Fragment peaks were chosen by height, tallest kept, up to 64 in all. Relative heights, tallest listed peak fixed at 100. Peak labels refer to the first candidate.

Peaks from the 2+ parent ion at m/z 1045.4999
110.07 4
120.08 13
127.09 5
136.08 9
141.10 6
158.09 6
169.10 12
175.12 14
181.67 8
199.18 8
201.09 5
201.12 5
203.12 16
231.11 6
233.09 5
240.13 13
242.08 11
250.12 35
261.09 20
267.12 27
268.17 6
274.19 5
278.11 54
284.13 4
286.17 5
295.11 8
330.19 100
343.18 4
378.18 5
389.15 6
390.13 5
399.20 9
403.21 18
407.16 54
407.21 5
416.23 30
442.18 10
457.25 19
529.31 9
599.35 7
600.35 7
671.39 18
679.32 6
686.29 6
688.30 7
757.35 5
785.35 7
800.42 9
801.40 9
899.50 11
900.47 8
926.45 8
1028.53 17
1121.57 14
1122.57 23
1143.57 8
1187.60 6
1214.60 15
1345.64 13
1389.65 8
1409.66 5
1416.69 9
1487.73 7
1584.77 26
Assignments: {"175.12": "y1", "416.23": "y4", "529.31": "y5", "600.35": "y6", "671.39": "y7", "800.42": "y8", "899.50": "y9", "1028.53": "y10", "1143.57": "y11", "1214.60": "y12", "1345.64": "y13", "1416.69": "y14", "1487.73": "y15", "1584.77": "y16", "278.11": "b2", "407.16": "b3", "158.09": "y1-NH3", "399.20": "y4-NH3", "261.09": "b2-NH3", "389.15": "b3-H2O", "390.13": "b3-NH3", "250.12": "a2", "141.10": "int(PA-CO)", "169.10": "int(PA)", "201.09": "int(EA)", "240.13": "int(PAA)", "268.17": "int(VPA)", "136.08": "imm Y"}
Suggested sequence: NYEVPAAMADEVEAALPGSR (99%)
PTMs: none; Chemical formula: C89H140N24O32S; Precursor mass error: +3.2 ppm; Bond coverage: 16 of 19; Protein match: Purine nucleoside phosphorylase Rv2149c (Rv2149c, P9WKD5); Residues: 171-190; Organism: Mycobacterium tuberculosis; Order not fixed by the main ion series: N1-Y2, P17-S19

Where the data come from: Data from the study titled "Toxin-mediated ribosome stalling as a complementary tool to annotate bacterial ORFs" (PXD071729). The sample originates from Mycobacterium tuberculosis H37Rv. Digest: trypsin. Note that the instrument was Orbitrap Eclipse.